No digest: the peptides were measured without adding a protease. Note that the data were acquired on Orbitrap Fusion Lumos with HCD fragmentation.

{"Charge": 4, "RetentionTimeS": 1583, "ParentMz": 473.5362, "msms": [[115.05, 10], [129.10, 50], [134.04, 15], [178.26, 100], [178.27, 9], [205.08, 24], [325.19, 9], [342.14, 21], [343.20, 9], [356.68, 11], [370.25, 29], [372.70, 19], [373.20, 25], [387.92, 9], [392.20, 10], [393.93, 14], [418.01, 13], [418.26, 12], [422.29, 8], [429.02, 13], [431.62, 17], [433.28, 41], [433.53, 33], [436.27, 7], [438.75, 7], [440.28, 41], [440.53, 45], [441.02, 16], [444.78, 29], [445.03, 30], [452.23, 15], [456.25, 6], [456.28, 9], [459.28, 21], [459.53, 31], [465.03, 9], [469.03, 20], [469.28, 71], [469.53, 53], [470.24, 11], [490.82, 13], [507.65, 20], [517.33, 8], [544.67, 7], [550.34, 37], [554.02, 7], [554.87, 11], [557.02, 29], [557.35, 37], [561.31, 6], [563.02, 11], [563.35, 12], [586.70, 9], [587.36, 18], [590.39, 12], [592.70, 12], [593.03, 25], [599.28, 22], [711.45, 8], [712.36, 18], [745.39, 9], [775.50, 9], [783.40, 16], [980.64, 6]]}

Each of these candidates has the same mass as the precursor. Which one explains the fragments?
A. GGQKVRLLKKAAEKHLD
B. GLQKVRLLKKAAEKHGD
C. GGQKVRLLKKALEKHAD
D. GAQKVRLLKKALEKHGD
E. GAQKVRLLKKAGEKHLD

C
How many b and y ions does each candidate match? 17 for A, 2 for B, 26 for C, 2 for D and 2 for E.

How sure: 99%
Marked peaks: 115.05 b2; 134.04 y1; 205.08 y2; 342.14 y3; 356.68 y6 2+; 370.25 b10 3+; 392.20 y7 2+; 393.93 b11 3+; 418.26 b8-NH3 2+; 431.62 b12 3+; 456.25 y8 2+; 459.28 y16 4+; 459.53 y16 4+ iso1; 469.03 prec-H2O 4+; 469.28 prec-NH3 4+; 469.53 prec-NH3 4+ iso1; 470.24 y4; 490.82 b9 2+; 507.65 y13 3+; 517.33 b14 3+; 550.34 y14 3+; 554.87 b10 2+; 563.02 b15 3+; 563.35 b15 3+ iso1; 586.70 b16 3+; 590.39 b11 2+; 593.03 y15 3+; 599.28 y5; 711.45 b13 2+; 712.36 y6; 775.50 b14 2+; 783.40 y7; 980.64 b9